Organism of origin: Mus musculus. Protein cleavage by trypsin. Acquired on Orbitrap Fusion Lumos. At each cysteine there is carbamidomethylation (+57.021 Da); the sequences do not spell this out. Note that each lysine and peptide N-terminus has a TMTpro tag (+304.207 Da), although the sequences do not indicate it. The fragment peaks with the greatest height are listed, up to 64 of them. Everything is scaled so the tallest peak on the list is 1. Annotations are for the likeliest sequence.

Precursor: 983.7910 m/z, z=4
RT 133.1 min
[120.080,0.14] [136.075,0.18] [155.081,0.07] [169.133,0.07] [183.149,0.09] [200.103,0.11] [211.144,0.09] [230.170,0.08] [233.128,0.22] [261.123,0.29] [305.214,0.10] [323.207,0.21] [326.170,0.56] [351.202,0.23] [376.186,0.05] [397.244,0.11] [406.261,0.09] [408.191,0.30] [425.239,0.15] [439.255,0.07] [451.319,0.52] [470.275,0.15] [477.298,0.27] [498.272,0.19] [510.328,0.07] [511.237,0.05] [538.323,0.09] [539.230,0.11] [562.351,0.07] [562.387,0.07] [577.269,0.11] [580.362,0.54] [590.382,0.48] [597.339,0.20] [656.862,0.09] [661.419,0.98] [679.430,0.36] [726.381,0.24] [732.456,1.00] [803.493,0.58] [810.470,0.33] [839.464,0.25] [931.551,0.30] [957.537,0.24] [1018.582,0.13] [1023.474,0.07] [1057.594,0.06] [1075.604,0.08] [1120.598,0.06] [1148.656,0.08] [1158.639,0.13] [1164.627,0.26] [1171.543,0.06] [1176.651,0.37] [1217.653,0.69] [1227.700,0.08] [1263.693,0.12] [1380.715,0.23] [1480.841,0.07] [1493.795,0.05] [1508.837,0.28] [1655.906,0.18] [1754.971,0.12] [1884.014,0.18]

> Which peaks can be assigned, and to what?
y1 451.319
y2 580.362
y3 679.430
y4 810.470
y5 957.537
y6 1120.598
y7 1217.653
y8 1380.715
y9 1493.795
b1 406.261
b2 477.298
b3 590.382
b4 661.419
b5 732.456
b6 803.493
b7 931.551
b8 1018.582
b9 1075.604
b10 1176.651
y2-H2O 562.351
b9-H2O 1057.594
b10-H2O 1158.639
b14-H2O 1508.837
b15-H2O 1655.906
b16-H2O 1754.971
b17-H2O 1884.014
a3 562.387
a10 1148.656
int PG 155.081
int LP-CO 183.149
int AQ 200.103
int LP 211.144
int YP-CO 233.128
int YP 261.123
int PLD 326.170
int PGPV 351.202
int FVE 376.186
int PYF 408.191
int PLDV 425.239
int VELP 439.255
int PGPVF 498.272
int PLDVL 538.323
int PYFM 539.230
int PGPVFV 597.339
immonium F 120.080
immonium Y 136.075
tag ion 305.214

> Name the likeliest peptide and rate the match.
TAIAAAQSGTPGPVFVELPLDVLYPYFMVEK
Reliability: 99%

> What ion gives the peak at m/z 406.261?
The peak at m/z 406.261 comes from b1, that is, the first residue (T), charge 1+.